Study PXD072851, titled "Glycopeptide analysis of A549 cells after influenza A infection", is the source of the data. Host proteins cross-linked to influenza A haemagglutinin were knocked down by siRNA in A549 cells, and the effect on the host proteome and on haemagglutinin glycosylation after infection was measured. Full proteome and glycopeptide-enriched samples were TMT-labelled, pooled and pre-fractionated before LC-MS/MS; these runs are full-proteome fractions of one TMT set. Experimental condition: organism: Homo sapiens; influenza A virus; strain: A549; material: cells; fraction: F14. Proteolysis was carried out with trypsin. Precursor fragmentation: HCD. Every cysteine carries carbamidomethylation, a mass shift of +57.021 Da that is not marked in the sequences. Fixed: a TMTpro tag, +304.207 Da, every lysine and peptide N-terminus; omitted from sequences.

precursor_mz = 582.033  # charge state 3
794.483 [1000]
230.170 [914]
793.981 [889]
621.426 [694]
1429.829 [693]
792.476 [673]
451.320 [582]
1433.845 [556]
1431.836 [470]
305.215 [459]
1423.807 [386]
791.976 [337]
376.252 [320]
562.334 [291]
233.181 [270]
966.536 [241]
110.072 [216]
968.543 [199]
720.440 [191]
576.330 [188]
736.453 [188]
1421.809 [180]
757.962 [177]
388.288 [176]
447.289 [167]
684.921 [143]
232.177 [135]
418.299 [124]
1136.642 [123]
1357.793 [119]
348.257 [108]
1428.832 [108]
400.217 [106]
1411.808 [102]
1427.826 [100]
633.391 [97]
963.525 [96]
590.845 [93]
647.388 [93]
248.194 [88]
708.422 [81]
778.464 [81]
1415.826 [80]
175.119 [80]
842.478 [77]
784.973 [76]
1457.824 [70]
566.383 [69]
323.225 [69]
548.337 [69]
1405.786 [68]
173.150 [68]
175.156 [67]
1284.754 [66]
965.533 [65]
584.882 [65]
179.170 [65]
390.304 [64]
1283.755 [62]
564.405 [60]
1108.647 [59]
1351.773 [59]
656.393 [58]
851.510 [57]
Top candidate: AAEKDGIK [very high]
PTMs: only the fixed ones | Formula: C59[13C]21H137N13[15N]6O22 | Bonds covered: 7 of 7 | Protein's organism: Homo sapiens | Measured neutral mass: 1743.077 Da | Order not fixed by the main ion series: none
Fragment annotation: y3 621.426; y1 451.320; intact tag 305.215; b1 376.252; b5(2+) 562.334; b3 576.330; y4 736.453; b2 447.289; y7(2+) 684.921; a1 348.257; int(AEK) 633.391; b6(2+) 590.845; b7(2+) 647.388; a3 548.337; y5(2+) 584.882; y2 564.405